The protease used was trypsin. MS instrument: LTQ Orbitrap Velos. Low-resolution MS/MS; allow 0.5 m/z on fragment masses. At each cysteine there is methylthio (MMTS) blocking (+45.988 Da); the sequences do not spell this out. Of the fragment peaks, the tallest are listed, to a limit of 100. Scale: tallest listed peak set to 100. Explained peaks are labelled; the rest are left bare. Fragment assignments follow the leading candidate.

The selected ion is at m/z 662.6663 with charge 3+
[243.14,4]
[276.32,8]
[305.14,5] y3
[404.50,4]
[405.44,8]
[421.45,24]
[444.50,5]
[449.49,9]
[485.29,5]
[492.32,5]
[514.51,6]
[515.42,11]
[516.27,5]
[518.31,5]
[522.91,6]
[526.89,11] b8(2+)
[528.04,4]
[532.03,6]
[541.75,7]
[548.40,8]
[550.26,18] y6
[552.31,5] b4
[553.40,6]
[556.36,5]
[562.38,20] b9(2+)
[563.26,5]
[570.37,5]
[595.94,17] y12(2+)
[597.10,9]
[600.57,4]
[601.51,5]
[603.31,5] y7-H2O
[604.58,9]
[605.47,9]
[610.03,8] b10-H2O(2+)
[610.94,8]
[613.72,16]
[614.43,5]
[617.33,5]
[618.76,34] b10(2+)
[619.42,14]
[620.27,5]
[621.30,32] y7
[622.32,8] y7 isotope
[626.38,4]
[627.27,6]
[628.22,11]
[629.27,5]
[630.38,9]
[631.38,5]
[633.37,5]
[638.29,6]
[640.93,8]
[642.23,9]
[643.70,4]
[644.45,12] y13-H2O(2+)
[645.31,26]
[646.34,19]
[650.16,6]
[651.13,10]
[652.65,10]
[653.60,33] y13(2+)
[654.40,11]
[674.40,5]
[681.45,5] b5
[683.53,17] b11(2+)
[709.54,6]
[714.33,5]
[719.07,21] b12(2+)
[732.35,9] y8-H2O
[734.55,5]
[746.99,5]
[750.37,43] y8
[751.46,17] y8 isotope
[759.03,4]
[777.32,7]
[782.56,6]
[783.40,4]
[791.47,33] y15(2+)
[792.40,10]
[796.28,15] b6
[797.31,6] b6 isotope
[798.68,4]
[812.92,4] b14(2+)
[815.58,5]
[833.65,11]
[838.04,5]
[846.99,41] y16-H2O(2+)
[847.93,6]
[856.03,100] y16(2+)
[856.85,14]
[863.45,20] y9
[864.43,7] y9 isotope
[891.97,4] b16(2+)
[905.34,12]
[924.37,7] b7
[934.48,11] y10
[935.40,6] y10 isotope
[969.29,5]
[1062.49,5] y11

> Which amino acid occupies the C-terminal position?
K (lysine).

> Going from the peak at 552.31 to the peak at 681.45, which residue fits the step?
Gap: 129.14 | Match: glutamate (E) | Residue mass: 129.04

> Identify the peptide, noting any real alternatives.
1. FKEFEDKQALEATSGTGK [confident, 99%]

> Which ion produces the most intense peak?
Ion: y16(2+). m/z: 856.03. Corresponds to the last 16 residues (EFEDKQALEATSGTGK), charge 2+.

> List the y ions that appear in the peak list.
y3, y6, y7, y8, y9, y10, y11, y12, y13, y15 and y16.

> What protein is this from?
Ubiquitin carboxyl-terminal hydrolase (BEMITA_LOCUS1660, A0A9P0A1D1), residues 359 to 376.